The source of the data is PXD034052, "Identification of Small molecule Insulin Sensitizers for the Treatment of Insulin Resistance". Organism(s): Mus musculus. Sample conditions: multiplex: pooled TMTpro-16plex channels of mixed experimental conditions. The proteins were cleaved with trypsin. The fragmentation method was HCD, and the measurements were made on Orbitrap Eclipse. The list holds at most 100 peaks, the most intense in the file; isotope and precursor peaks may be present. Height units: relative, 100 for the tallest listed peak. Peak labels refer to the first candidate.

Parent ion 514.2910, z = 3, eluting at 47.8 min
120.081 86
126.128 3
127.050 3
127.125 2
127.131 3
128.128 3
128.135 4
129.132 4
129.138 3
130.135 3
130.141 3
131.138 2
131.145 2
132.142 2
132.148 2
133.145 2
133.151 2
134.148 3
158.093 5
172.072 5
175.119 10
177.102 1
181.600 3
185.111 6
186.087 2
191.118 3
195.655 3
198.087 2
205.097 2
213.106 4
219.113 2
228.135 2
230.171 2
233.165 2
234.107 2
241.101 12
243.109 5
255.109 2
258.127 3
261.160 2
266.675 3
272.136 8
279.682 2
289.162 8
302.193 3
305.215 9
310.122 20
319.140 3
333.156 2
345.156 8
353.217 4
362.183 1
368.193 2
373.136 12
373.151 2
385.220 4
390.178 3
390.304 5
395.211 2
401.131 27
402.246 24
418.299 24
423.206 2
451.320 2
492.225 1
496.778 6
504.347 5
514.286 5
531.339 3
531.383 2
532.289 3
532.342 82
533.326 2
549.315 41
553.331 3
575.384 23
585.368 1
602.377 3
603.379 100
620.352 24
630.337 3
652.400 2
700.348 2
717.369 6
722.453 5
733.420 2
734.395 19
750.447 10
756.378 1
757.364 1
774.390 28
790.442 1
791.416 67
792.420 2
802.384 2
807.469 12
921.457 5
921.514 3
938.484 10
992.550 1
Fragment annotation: imm F 120.08, reporter ion 126.13, reporter ion 127.13, reporter ion 127.13, reporter ion 128.13, reporter ion 128.14, reporter ion 129.13, reporter ion 129.14, reporter ion 130.14, reporter ion 130.14, reporter ion 131.14, reporter ion 131.15, reporter ion 132.14, reporter ion 132.15, reporter ion 133.15, reporter ion 133.15, reporter ion 134.15, y1-NH3+ 158.09, int(GN) 172.07, y1+ 175.12, int(FG-CO) 177.10, int(NA) 186.09, int(AF-CO) 191.12, int(FG) 205.10, int(AF) 219.11, int(LN) 228.14, int(FL-CO) 233.17, int(GNA) 243.11, int(FL) 261.16, y2-NH3+ 272.14, y2+ 289.16, intact tag 305.22, int(FGN) 319.14, int(NAF) 333.16, y3-NH3+ 385.22, int(NAFG) 390.18, a1+ 390.30, y3+ 402.25, b1+ 418.30, a2+ 504.35, y4-NH3+ 532.29, b2+ 532.34, y4+ 549.32, a3+ 575.38, b3-H2O+ 585.37, b3+ 603.38, y5+ 620.35, y6-NH3+ 717.37, a4+ 722.45, b4-NH3+ 733.42, y6+ 734.40, b4+ 750.45, y7-NH3+ 774.39, b5-NH3+ 790.44, y7+ 791.42, y7+ isotope 792.42, b5+ 807.47, y8-NH3+ 921.46, b6+ 921.51, y8+ 938.48, b7+ 992.55
Interpretation: (+304.21)-LNAFGNAFLNR, 0.99
Modifications: a TMTpro tag on the N-terminus
Theoretical neutral mass: 1539.8483 Da
Error: +1.9 ppm
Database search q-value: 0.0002